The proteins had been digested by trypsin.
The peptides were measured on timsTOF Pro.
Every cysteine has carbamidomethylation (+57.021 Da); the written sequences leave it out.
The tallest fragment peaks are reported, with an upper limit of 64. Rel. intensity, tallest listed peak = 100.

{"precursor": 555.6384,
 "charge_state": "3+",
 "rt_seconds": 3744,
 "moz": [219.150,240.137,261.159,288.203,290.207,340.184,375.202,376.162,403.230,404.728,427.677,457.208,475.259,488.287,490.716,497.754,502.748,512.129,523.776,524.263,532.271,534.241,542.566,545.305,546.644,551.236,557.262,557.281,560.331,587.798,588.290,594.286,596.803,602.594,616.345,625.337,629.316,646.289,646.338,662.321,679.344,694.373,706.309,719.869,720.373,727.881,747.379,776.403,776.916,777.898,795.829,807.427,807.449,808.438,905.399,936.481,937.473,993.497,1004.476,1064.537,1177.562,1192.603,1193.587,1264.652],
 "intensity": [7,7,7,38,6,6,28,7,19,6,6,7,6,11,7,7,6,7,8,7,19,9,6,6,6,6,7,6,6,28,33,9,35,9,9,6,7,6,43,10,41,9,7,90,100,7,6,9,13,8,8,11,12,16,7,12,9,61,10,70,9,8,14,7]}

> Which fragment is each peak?
y2: 288.203
y3: 403.230
y4: 532.271
y5: 679.344
y6: 807.427
y7: 936.481
y8: 993.497
y9: 1064.537
y10: 1192.603
y10^2+: 596.803
y11^2+: 646.338
y12^2+: 719.869
y13^2+: 776.403
y5-17: 662.321
y9-18^2+: 523.776
y9-17^2+: 524.263
y10-18^2+: 587.798
y10-17^2+: 588.290
int. IF: 261.159
int. FVQ: 375.202
int. IFVQ: 488.287
y12^2+ isotope: 720.373

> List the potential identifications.
LIFVQAGEKFEDLR - firm

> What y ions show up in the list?
y2, y3, y4, y5, y6, y7, y8, y9, y10, y11, y12 and y13.